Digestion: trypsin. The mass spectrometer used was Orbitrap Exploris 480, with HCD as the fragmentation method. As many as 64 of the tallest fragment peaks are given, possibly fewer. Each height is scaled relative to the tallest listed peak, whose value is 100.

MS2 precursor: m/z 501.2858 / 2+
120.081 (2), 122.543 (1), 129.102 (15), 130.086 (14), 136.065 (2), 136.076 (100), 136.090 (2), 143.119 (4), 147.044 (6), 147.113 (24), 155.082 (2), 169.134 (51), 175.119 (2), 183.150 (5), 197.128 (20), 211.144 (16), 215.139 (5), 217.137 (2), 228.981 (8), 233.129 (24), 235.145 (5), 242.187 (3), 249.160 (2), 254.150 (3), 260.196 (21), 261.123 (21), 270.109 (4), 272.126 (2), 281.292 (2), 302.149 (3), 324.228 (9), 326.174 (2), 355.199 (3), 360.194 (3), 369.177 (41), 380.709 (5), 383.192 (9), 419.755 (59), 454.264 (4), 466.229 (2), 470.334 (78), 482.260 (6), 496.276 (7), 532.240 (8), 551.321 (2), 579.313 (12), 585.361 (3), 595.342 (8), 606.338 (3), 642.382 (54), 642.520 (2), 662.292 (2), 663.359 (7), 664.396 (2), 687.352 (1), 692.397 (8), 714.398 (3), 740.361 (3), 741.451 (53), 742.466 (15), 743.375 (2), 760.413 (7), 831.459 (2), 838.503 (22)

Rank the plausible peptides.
{"YPVGDPLIK": "99%"}

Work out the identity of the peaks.
147.11: y1 +K | 260.20: y2 +I | 470.33: y4 +PL | 585.36: y5 +D | 642.38: y6 +G | 741.45: y7 +V | 838.50: y8 +P | 419.76: y8++ | 261.12: b2 +YP | 360.19: b3 +V | 532.24: b5 +GD | 129.10: y1-H2O | 130.09: y1-NH3 | 242.19: y2-H2O | 233.13: a2 | 169.13: internal PV-CO | 183.15: internal PL-CO | 197.13: internal PV | 211.14: internal PL | 254.15: internal PVG | 270.11: internal GDP | 272.13: internal VGD | 324.23: internal PLI | 326.17: internal DPL | 369.18: internal PVGD | 383.19: internal GDPL | 466.23: internal PVGDP | 579.31: internal PVGDPL | 136.08: immonium Y

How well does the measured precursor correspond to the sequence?
The m/z should be 501.2869 in theory, so the error is -2.3 ppm.

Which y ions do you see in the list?
y1, y2, y4, y5, y6, y7 and y8.

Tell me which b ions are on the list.
b2, b3 and b5.

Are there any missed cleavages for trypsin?
Missed sites: 0.